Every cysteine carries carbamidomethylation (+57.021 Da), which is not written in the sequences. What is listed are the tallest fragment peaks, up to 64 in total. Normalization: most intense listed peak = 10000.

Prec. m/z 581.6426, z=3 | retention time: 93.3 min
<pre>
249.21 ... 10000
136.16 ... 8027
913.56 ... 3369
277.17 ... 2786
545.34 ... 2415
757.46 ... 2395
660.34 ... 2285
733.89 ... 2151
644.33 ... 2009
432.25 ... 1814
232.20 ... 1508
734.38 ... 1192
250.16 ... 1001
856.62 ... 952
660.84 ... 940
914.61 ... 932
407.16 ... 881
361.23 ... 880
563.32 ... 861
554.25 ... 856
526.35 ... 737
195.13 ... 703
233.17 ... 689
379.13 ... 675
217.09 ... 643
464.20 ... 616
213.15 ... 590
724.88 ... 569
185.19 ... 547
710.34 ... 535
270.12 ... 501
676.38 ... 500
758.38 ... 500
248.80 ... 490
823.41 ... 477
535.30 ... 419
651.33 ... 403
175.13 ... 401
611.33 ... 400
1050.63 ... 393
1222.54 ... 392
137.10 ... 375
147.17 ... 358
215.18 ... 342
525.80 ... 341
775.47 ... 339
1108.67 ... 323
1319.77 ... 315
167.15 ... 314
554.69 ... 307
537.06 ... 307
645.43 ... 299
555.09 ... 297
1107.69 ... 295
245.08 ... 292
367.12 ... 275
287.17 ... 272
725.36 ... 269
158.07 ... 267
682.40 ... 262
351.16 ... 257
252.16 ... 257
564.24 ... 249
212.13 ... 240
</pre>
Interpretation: YIFPDGHGVIVLAEGR, probability 99%
Calculated monoisotopic mass: 1741.9152 Da
Precursor mass error: -5.3 ppm
Share of listed intensity explained: 72%
Bonds covered: 14 of 15
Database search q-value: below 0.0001
What each peak is: 136.16 immonium Y | 158.07 y1-NH3 | 175.13 y1 | 215.18 y2-NH3 | 232.20 y2 | 249.21 a2 | 277.17 b2 | 361.23 y3 | 432.25 y4 | 525.80 y10++ | 545.34 y5 | 554.25 y11++ | 644.33 y6 | 645.43 y6 iso1 | 651.33 y13-H2O++ | 660.34 y13++ | 724.88 y14-H2O++ | 733.89 y14++ | 757.46 y7 | 758.38 y7 iso1 | 856.62 y8 | 913.56 y9 | 914.61 y9 iso1 | 1050.63 y10 | 1107.69 y11 | 1222.54 y12 | 1319.77 y13

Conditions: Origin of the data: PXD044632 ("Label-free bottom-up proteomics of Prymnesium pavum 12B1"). Species of origin: Prymnesium parvum. The digesting enzyme was trypsin. The instrument in this experiment was Orbitrap Fusion; ions were fragmented by HCD. Fragment masses are of low resolution, good to about 0.5 m/z.